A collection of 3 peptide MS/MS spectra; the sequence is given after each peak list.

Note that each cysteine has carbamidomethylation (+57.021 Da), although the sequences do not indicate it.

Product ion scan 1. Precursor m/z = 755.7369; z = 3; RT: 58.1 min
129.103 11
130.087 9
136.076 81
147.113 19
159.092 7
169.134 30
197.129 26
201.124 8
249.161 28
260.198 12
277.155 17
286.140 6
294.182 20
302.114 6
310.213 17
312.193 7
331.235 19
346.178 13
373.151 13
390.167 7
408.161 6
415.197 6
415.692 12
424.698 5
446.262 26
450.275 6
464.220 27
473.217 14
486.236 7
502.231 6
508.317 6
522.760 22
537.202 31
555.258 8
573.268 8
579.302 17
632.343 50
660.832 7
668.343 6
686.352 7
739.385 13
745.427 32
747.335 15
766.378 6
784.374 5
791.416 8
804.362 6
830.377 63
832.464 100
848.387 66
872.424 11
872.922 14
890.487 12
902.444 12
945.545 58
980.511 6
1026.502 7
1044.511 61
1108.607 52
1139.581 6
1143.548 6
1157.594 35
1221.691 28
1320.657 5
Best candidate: M(+15.99)PYEPLTPVLYLSLWDALK
Reliability: 95%
Other candidates: n/a
PTMs: oxidation on M1
Fragment assignments: {"y1": 147.113, "y2": 260.198, "y3": 331.235, "y4": 446.262, "y5": 632.343, "y6": 745.427, "y7": 832.464, "y8": 945.545, "y9": 1108.607, "y10": 1221.691, "b3": 408.161, "b4": 537.202, "b6": 747.335, "b7": 848.387, "b9": 1044.511, "b10": 1157.594, "b11": 1320.657, "y1-H2O": 129.103, "y1-NH3": 130.087, "b7-H2O": 830.377, "b9-CH4SO": 980.511, "b9-H2O": 1026.502, "b10-H2O": 1139.581, "internal PV-CO": 169.134, "internal PV": 197.129, "internal LS": 201.124, "internal LY-CO": 249.161, "internal LY": 277.155, "internal PLT-H2O": 294.182, "internal WD": 302.114, "internal PVL": 310.213, "internal PLT": 312.193, "internal WDA": 373.151, "internal PYE": 390.167, "internal LWD": 415.197, "internal LWDA": 486.236, "internal SLWD": 502.231, "internal PLTPV": 508.317, "immonium Y": 136.076, "immonium W": 159.092}

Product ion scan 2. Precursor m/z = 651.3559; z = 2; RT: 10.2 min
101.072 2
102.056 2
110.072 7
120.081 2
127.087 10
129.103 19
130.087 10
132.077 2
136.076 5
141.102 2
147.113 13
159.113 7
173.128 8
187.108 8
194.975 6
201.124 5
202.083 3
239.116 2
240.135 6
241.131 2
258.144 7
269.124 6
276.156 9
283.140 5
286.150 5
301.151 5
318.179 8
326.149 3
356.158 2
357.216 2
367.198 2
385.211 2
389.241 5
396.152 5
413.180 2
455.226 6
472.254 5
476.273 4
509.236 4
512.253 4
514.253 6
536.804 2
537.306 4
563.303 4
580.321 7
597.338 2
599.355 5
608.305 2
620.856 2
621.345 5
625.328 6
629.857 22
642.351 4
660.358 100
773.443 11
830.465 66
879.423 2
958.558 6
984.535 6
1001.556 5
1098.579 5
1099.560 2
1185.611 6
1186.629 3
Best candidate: (+43.01)-VSNKGLPSSIEK
Reliability: 95%
Other candidates: n/a
PTMs: carbamylation on the N-terminus
Fragment assignments: {"y1": 147.113, "y2": 276.156, "y3": 389.241, "y4": 476.273, "y5": 563.303, "y6": 660.358, "y7": 773.443, "y8": 830.465, "y9": 958.558, "y10(2+)": 536.804, "y11(2+)": 580.321, "b4": 472.254, "y1-H2O": 129.103, "y1-NH3": 130.087, "y2-H2O": 258.144, "b3-H2O": 326.149, "b4-NH3": 455.226, "b5-NH3": 512.253, "b6-NH3": 625.328, "internal SI-CO": 173.128, "internal SI": 201.124, "internal SN": 202.083, "internal LPSS": 385.211, "internal PSSIE": 514.253, "immonium E": 102.056}

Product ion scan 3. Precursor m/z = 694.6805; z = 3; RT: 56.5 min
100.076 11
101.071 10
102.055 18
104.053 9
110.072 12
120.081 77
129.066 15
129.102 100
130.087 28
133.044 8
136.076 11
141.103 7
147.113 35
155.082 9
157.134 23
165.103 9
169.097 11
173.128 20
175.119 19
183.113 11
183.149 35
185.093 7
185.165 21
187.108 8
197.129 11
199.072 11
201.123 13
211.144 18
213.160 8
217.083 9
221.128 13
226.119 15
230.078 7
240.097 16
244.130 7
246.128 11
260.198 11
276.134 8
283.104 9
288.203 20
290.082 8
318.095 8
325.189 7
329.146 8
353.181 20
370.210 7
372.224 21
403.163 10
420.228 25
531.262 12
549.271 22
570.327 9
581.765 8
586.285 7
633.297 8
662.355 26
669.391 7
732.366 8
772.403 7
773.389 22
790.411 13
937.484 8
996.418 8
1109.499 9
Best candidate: VLKDNVEMDTFQIECLK
Reliability: 99%
Other candidates: n/a
PTMs: only the fixed ones
Fragment assignments: {"y1": 147.113, "y2": 260.198, "y3": 420.228, "y4": 549.271, "y5": 662.355, "y6": 790.411, "y7": 937.484, "b2": 213.160, "b5": 570.327, "b6": 669.391, "y1-H2O": 129.102, "y1-NH3": 130.087, "y4-H2O": 531.262, "y6-H2O": 772.403, "y6-NH3": 773.389, "a2": 185.165, "internal DNV": 329.146, "internal IEC": 403.163, "immonium Q": 101.071, "immonium E": 102.055, "immonium M": 104.053, "immonium F": 120.081, "immonium C(cam)": 133.044}

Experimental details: Sample: Homo sapiens. The digest was prepared with trypsin. The data were collected using HCD fragmentation.